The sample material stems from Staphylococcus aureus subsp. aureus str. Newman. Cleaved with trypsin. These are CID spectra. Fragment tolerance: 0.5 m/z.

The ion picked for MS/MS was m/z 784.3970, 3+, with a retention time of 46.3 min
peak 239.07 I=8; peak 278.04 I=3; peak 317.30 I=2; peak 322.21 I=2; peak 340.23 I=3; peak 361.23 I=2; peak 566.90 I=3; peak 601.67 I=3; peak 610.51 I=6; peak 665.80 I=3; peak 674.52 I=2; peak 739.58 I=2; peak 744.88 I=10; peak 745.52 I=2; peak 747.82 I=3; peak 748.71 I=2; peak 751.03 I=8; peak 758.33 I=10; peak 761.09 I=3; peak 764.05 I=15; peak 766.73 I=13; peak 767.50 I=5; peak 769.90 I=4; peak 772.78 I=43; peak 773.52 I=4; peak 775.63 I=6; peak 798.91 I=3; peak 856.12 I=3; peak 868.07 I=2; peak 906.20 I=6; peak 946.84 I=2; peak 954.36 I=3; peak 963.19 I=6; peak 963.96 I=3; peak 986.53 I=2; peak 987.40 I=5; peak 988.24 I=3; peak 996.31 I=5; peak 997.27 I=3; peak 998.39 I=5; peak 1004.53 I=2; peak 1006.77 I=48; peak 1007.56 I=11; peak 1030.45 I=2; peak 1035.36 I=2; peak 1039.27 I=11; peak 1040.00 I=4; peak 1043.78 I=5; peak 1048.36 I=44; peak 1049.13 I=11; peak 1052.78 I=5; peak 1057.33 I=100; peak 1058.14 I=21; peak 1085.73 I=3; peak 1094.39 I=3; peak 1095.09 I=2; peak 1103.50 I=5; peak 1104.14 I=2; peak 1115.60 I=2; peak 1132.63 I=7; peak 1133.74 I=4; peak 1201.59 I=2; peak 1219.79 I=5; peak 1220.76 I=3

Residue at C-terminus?
The residue is lysine (K).

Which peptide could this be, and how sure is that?
- THTSNTNTFQSPNHGPLGVLTK [almost certain]

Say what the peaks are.
239.07 (b2) | 340.23 (b3) | 361.23 (y3) | 674.52 (y13++) | 744.88 (y21-H2O+++) | 766.73 (y8-H2O) | 906.20 (y17++) | 963.19 (y18++) | 986.53 (b9-H2O) | 996.31 (b19++) | 1004.53 (b9) | 1006.77 (y19++) | 1048.36 (y20-H2O++) | 1052.78 (b20++) | 1057.33 (y20++)